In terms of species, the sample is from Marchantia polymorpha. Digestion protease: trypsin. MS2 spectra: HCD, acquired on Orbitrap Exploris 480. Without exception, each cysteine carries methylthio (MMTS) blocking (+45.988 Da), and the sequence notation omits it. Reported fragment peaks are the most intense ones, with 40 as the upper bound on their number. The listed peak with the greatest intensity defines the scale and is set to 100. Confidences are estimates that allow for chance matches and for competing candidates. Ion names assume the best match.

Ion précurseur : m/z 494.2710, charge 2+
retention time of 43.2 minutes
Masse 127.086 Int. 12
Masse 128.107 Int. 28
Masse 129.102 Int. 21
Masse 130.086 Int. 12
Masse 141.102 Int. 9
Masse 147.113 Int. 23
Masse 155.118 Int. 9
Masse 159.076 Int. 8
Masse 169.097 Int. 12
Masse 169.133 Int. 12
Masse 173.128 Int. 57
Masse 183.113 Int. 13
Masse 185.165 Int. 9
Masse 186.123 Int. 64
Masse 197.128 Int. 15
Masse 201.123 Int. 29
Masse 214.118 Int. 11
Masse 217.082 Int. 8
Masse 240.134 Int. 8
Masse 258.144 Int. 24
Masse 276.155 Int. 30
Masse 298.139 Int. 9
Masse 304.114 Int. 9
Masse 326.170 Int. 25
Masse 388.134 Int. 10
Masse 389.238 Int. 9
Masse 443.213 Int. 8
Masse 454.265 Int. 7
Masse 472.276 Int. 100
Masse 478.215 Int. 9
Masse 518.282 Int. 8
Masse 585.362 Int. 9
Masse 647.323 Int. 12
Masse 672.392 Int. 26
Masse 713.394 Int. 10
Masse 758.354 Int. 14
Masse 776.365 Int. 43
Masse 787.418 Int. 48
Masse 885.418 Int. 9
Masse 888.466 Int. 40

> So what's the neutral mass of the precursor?
Mass (neutral) 986.527 Da, computed as (m/z − 1.00728) × 2.

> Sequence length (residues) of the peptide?
9 residues long.

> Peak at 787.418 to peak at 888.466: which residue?
The gap equals 101.048 and corresponds to threonine (T), which has a residue mass of 101.048.

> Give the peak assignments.
147.113 y1 +K, 276.155 y2 +E, 472.276 y4 +PV, 585.362 y5 +L, 672.392 y6 +S, 787.418 y7 +D, 888.466 y8 +T, 201.123 b2 +VT, 129.102 y1-H2O, 130.086 y1-NH3, 258.144 y2-H2O, 454.265 y4-H2O, 183.113 b2-H2O, 298.139 b3-H2O, 173.128 a2, 169.133 internal PV-CO, 197.128 internal PV, 217.082 internal TD, 304.114 internal TDS, 326.170 internal PVE

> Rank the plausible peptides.
VTDSLPVEK
Reliability: confident
Another precursor seems to contribute: NVEEELEK (2+, m/z 495.24): 214.118 b2, 389.238 y3, 518.282 y4, 647.323 y5, 776.365 y6